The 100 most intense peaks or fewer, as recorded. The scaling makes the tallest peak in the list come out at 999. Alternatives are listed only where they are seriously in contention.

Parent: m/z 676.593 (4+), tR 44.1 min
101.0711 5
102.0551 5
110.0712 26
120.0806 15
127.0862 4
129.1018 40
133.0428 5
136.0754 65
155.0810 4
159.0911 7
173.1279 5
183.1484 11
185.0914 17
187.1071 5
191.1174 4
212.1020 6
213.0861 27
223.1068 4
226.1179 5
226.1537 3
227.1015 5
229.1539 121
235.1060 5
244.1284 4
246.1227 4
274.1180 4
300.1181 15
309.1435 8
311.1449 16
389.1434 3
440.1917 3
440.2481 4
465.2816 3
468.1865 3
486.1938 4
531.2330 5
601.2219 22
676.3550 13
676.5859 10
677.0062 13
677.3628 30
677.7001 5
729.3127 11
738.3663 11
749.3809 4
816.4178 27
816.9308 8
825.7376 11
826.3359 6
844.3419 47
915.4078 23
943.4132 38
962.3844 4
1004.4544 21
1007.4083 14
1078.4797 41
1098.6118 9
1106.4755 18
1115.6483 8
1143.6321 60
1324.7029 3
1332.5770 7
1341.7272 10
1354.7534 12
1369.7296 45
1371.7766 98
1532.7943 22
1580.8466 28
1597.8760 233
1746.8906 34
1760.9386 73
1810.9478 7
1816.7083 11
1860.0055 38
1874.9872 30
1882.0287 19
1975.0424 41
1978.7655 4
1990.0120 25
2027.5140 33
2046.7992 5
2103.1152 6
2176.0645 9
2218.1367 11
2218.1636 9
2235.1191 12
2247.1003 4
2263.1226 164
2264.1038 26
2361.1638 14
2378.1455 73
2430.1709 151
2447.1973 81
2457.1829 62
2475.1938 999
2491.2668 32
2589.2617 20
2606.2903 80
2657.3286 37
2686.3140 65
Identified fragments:
y2 +PI	229.15
y4 +PN	440.25
y12	1371.78
y14 +PE	1597.88
y15 +Y	1760.94
y16 +V	1860.01
y17 +D	1975.04
y18 +K	2103.12
y19 +D	2218.14
y21 +SW	2491.27
y22 +D	2606.29
b2 +PD	213.09
b3 +S	300.12
b4 +W	486.19
b5 +D	601.22
b6 +K	729.31
b7 +D	844.34
b8 +V	943.41
b9 +Y	1106.48
b11 +PE	1332.58
b20	2361.16
b21 +N	2475.19
b21+++	825.74
y12-NH3	1354.75
y14-NH3	1580.85
y22-NH3	2589.26
b4-H2O	468.19
b7-H2O	826.34
b21-H2O	2457.18
a2	185.09
a9	1078.48
a21	2447.20
PN internal	212.10
QP internal	226.12
PE internal	227.10
DK internal	244.13
SW-CO internal	246.12
SW internal	274.12
DSW internal	389.14
Q immonium	101.07
E immonium	102.06
Y immonium	136.08
W immonium	159.09
Likeliest peptide: PDSWDKDVYPEPPRRTPVQPNPI
Posterior probability: 99%
Mods: none
Theoretical neutral mass: 2702.3453 Da
Cleavages seen: 13 of 22
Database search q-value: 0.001
Protein: NADH dehydrogenase [ubiquinone] 1 beta subcomplex subunit 10 (NDUFB10, O96000)
Residues: 2-24
Organism: Homo sapiens
Residues the ladder does not order: P10-E11, P12-Q19, P22-I23

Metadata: Origin (species): Homo sapiens. The sample: material: jejunum biopsy tissue; extract: peptides, guanidine HCl homogenate, acetonitrile precipitation, HLB solid phase extraction, reduced and alkylated. The peptides were analyzed without enzymatic digestion. Measurements were performed with Q Exactive as the instrument.